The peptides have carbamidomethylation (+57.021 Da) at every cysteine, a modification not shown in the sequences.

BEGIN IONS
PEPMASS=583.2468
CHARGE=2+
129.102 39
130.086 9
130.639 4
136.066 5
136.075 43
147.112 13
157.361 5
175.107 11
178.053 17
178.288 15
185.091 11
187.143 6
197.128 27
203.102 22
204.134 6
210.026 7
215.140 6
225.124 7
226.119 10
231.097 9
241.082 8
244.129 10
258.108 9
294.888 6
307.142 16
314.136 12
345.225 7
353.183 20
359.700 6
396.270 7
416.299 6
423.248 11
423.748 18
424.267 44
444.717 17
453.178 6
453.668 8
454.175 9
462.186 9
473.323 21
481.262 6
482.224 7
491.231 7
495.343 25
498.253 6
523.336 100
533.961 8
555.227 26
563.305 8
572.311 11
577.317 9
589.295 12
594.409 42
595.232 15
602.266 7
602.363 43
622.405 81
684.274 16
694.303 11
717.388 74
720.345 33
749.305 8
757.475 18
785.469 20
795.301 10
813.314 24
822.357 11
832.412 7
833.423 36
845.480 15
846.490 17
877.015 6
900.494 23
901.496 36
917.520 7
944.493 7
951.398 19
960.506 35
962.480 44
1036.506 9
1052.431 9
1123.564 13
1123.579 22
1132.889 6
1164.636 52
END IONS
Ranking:
  [Gln->pyro-Glu]-QLQEETM[Oxidation]CK (0.90)
Calculated mass: 1164.4791 Da; Intensity explained: 16%; Backbone bonds with an ion: 7 of 8; From protein: QKR58E-1 (qkr58E-1, O44435); Protein positions: 143-151; Order taken from the database: Q1-L2
Matched peaks:
y1-H2O	129.10
y1-NH3	130.09
y1	147.11
a2	197.13
b2	225.12
y2	307.14
b3	353.18
y3	454.18
y7-H2O²⁺	462.19
b4	482.22
y4-CH4SO	491.23
y4	555.23
y5	684.27
b6-H2O	694.30
y6-H2O	795.30
y6	813.31

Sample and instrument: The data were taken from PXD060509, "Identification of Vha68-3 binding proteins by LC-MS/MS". The sample was taken from Drosophila melanogaster. enzyme=trypsin. Spectra from Orbitrap Fusion Lumos. Processing: isotope clusters collapsed and converted to charge 1; other peaks left as measured.